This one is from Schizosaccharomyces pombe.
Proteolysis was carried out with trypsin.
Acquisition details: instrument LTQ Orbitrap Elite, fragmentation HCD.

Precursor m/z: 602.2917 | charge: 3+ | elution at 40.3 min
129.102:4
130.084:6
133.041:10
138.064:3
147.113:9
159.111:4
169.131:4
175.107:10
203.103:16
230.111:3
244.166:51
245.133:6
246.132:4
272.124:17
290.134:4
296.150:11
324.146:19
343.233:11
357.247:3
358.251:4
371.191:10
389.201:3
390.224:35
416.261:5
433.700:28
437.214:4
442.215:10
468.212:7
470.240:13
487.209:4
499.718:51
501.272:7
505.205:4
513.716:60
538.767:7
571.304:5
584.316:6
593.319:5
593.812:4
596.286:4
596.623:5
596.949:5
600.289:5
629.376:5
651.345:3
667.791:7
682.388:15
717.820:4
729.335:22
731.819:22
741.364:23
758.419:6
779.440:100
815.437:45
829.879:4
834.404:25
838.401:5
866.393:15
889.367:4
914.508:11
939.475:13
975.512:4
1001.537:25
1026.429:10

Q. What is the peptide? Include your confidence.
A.
  HWYLEHC(+57.02)PPNQPVK [0.98]

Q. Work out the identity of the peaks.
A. 779.440 (y7), 513.716 (b7++), 390.224 (y7++), 433.700 (b6++), 834.404 (y13++), 741.364 (y12++), 729.335 (b5), 731.819 (b11++), 324.146 (b2), 866.393 (b6), 682.388 (y6), 939.475 (y8), 470.240 (y8++), 296.150 (a2), 343.233 (y3), 1026.429 (b7), 147.113 (y1), 667.791 (b10++), 538.767 (y9++), 130.084 (y1-NH3), 838.401 (a6), 596.623 (parent-H2O+++ 13C), 600.289 (b4), 829.879 (b13++), 129.102 (y1-H2O), 596.286 (parent-H2O+++), 437.214 (int(PPNQ)), 487.209 (b3)

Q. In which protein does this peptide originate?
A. Pre-mRNA-splicing factor spp42 (spp42, O14187), residues 452 to 465.

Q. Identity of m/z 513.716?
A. At m/z 513.716 the ion is b7++, which denotes the first 7 residues (HWYLEHC), charge 2+.

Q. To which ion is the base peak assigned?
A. The m/z 779.440 peak is y7, meaning the last 7 residues (PPNQPVK), charge 1+.

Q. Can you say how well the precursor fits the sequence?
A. Theoretical m/z 602.2911; mass error +1.0 ppm.